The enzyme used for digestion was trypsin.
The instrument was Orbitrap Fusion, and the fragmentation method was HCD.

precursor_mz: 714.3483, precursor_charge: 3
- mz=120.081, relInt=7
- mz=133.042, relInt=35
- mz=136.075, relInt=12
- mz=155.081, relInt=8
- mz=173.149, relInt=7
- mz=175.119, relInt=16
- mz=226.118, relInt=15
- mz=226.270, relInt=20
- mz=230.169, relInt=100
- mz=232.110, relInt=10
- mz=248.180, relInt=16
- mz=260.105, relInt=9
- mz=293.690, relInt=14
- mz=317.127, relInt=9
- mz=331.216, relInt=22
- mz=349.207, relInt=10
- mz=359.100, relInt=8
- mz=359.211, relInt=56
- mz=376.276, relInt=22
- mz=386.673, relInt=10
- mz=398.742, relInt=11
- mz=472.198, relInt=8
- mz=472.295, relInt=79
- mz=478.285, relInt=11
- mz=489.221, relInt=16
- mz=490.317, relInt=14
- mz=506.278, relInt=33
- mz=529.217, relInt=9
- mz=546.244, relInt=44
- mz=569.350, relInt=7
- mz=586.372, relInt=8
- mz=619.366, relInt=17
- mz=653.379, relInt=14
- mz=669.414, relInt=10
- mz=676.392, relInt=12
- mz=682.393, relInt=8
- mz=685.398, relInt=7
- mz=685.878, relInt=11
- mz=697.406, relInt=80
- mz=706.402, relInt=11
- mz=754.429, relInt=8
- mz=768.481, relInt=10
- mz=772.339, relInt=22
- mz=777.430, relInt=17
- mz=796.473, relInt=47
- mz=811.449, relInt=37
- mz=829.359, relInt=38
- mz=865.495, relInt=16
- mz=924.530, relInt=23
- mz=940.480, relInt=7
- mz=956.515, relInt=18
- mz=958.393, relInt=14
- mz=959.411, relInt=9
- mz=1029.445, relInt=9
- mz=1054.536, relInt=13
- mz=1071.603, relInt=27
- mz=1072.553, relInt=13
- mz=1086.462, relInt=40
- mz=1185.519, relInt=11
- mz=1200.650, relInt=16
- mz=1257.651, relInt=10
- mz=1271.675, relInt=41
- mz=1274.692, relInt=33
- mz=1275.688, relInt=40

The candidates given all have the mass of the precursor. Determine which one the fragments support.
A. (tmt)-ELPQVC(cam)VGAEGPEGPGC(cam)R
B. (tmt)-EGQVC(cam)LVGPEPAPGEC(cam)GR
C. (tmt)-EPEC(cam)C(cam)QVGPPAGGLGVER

(tmt)-ELPQVC(cam)VGAEGPEGPGC(cam)R, option A.

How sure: 0.99
Fragment assignments: tag ion 230.169, b4 697.406, b2 472.295, b1 359.211, b5 796.473, y5 546.244, y11 1086.462, y8 829.359, immonium C(cam) 133.042, a1 331.216, y7 772.339, y1 175.119, y4 489.221, PQ internal 226.118, y9 958.393, y12 1185.519, a4 669.414, VC(cam)-CO internal 232.110, y7++ 386.673, a5 768.481, y10 1029.445, VC(cam) internal 260.105, y5-NH3 529.217, C(cam)VG internal 317.127, GP internal 155.081, y4-NH3 472.198, b3 569.350